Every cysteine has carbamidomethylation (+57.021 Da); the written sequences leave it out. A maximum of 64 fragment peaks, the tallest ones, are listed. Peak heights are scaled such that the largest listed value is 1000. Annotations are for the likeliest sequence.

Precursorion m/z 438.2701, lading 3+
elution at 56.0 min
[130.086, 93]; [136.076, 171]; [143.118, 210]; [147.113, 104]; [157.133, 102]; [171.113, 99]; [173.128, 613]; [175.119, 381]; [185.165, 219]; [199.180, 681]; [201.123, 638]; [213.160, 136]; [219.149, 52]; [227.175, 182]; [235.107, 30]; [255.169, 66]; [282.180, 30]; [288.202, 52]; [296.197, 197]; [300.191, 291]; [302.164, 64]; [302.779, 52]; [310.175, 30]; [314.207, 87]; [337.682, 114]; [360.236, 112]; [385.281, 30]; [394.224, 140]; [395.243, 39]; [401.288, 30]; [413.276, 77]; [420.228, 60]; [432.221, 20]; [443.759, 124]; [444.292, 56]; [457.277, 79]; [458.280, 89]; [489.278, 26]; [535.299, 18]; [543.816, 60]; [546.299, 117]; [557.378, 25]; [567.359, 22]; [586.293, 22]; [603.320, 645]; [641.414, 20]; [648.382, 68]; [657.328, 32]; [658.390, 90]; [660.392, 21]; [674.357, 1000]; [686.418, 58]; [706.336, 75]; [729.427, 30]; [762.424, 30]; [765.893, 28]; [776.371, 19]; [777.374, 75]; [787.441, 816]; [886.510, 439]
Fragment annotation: y1 = 175.12 | y3 = 360.24 | y4 = 489.28 | y5 = 546.30 | y6 = 603.32 | y6^2 = 302.16 | y7 = 674.36 | y7^2 = 337.68 | y8 = 787.44 | y8^2 = 394.22 | y9 = 886.51 | y9^2 = 443.76 | y11^2 = 543.82 | b2 = 227.18 | b3 = 314.21 | y6-NH3 = 586.29 | y7-NH3 = 657.33 | y11-NH3^2 = 535.30 | b3-H2O = 296.20 | a2 = 199.18 | int(LS-CO) = 173.13 | int(IV-CO) = 185.17 | int(LS) = 201.12 | int(IV) = 213.16 | int(SIV-H2O) = 282.18 | int(SIV) = 300.19 | int(LSIV) = 413.28
Interpretation: ILSIVLAGGEGKR, near certain, 99%
Modifications: none
Chemical formula: C58H105N17O17
Backbone bonds with an ion: 10 of 12
Order not shown by the fragments: G11-K12

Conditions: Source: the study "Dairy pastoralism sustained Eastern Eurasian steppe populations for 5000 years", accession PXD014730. Enzyme used for proteolysis: trypsin. The mass spectrometer was Q Exactive.